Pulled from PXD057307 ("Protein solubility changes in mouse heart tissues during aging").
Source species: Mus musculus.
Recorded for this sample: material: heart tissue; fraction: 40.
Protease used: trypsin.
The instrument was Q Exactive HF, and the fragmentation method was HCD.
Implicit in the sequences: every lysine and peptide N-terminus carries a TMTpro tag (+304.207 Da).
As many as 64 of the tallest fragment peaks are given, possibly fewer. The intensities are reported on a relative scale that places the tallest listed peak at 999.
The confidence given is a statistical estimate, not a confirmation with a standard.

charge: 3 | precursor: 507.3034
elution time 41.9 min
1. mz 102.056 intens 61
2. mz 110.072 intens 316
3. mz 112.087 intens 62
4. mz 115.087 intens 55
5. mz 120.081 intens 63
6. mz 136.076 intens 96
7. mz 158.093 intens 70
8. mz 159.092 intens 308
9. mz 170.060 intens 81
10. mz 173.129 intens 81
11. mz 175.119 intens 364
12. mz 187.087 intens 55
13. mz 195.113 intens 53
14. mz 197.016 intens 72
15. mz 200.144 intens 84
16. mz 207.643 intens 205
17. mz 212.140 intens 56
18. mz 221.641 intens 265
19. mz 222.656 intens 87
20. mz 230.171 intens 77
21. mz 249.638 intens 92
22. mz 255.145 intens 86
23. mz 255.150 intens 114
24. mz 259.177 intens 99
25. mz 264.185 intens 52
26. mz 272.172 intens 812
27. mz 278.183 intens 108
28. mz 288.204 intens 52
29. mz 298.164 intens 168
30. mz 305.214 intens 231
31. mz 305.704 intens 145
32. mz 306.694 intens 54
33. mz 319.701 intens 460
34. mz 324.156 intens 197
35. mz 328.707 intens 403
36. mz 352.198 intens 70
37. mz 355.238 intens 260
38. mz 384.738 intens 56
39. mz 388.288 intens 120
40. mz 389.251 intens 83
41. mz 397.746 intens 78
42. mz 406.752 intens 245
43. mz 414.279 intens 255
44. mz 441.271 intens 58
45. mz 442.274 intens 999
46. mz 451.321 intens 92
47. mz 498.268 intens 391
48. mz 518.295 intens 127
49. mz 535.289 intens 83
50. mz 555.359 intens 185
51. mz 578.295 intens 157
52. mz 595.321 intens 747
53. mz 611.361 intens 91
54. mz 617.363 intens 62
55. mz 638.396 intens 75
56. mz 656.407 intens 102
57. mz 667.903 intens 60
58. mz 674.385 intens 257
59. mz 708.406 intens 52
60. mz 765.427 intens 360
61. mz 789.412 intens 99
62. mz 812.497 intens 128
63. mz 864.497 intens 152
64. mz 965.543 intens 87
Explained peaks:
  175.119 y1 +R
  272.172 y2 +P
  498.268 y4 +PE
  249.638 y4++
  595.321 y5 +P
  298.164 y5++
  708.406 y6 +L
  765.427 y7 +G
  864.497 y8 +V
  965.543 y9 +T
  442.274 b1 +H
  221.641 b1++
  555.359 b2 +L
  278.183 b2++
  656.407 b3 +T
  328.707 b3++
  812.497 b5 +VG
  406.752 b5++
  158.093 y1-NH3
  255.145 y2-NH3
  578.295 y5-NH3
  638.396 b3-H2O
  319.701 b3-H2O++
  397.746 b5-H2O++
  414.279 a1
  195.113 internal PP
  324.156 internal PPE
  102.056 Imm-E
  110.072 Imm-H
  112.087 Imm-R-NH3
  305.214 intact tag
Peptide call: HLTVGLPPEPR (prob. 0.99)
Modifications: only the fixed ones; Chemical formula: C63[13C]7H115N17[15N]2O18; Precursor error: +2.7 ppm; Explained intensity: 70%; Backbone bonds with an ion: 9 of 10; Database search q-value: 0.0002